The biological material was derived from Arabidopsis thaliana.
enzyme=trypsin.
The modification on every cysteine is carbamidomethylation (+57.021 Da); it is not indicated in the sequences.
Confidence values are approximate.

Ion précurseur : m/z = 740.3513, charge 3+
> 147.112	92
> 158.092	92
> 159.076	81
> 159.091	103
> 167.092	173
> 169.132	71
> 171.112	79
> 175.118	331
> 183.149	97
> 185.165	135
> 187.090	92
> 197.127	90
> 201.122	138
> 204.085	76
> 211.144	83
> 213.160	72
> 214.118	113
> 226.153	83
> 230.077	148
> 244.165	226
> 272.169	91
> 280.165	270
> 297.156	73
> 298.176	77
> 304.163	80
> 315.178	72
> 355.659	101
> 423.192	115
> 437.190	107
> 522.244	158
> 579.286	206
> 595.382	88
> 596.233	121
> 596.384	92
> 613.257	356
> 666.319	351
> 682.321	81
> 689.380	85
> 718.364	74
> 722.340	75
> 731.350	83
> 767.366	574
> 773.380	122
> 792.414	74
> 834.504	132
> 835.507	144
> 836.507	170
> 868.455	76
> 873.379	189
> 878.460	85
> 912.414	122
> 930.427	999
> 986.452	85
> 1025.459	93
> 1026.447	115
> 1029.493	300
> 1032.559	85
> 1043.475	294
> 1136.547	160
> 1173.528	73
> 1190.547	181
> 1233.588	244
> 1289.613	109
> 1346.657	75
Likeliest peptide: PGTENNPYLGFVYTSFQER 0.99
Calculated monoisotopic mass: 2218.0331 Da | Precursor error: -0.5 ppm | Intensity explained: 53% | Backbone bonds with an ion: 11 of 18 | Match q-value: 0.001 | Neutral mass: 2218.032 Da | Stretches of unproven order: P1-N6, P7-Y8, F16-Q17
Labelled peaks:
mz,ion
158.092,y1-NH3
159.076,int GT
171.112,int LG
175.118,y1
304.163,y2
579.286,y4
596.233,b6-NH3
613.257,b6
666.319,y5
767.366,y6
873.379,b8
912.414,y7-H2O
930.427,y7
986.452,b9
1025.459,b10-H2O
1026.447,b10-NH3
1029.493,y8
1043.475,b10
1173.528,b11-NH3
1190.547,b11
1233.588,y10
1289.613,b12
1346.657,y11